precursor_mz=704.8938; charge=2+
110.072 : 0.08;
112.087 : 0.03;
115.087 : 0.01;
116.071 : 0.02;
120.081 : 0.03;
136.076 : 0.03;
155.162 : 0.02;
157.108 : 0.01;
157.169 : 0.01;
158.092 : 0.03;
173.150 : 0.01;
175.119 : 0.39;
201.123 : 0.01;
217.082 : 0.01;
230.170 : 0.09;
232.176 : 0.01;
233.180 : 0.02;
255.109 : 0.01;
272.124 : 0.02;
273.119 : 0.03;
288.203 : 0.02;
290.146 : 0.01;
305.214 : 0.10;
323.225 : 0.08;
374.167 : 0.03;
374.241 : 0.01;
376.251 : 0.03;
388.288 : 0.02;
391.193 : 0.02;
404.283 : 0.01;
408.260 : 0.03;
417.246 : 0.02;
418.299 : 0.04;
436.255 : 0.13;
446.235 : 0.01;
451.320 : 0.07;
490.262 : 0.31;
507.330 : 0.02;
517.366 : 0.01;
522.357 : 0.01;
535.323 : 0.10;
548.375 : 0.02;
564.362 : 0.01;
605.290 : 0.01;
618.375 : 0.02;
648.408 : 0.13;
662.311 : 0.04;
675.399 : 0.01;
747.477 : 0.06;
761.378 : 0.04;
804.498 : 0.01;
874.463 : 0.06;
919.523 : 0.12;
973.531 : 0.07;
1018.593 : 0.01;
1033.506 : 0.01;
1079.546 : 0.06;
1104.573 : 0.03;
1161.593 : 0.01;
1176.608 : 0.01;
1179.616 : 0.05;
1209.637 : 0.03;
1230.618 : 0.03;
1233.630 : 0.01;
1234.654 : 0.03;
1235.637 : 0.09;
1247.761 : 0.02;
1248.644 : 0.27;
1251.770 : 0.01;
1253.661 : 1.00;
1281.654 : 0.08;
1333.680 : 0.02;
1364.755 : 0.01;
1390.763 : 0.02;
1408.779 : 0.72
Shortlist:
1) [TMTpro]-MVLVGDVTDR (very strong)
Modifications: a TMTpro tag on the N-terminus; Calculated monoisotopic mass: 1407.7716 Da; Intensity explained: 49%; From protein: Ribose-phosphate pyrophosphokinase 2 (LOC103053315, A0A9F5MUY6); Species: Python bivittatus; Residues the ladder does not order: none
Annotation:
- immonium R-NH3, 112.087
- y1-H2O, 157.108
- y1-NH3, 158.092
- y1, 175.119
- internal-VGD, 272.124
- y2-NH3, 273.119
- y2, 290.146
- cleaved tag, 305.214
- y3-NH3, 374.167
- y3, 391.193
- a1, 408.260
- b1, 436.255
- y4, 490.262
- a2, 507.330
- b2, 535.323
- y5, 605.290
- b3, 648.408
- y6, 662.311
- b4, 747.477
- y7, 761.378
- b5, 804.498
- y8, 874.463
- b6, 919.523
- y9, 973.531
- b7, 1018.593
- precursor, 1408.779

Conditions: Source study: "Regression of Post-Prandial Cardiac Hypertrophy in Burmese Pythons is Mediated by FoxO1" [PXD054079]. The sample was sourced from Python bivittatus. Sample details: material: heart ventricle tissue; mixed: pooled feeding timepoints (TMT multiplex). Protease for the digest: trypsin. Acquisition instrument: Q Exactive HF-X. Multiply charged fragments may be listed at their singly charged m/z, since the data were charge-deconvoluted.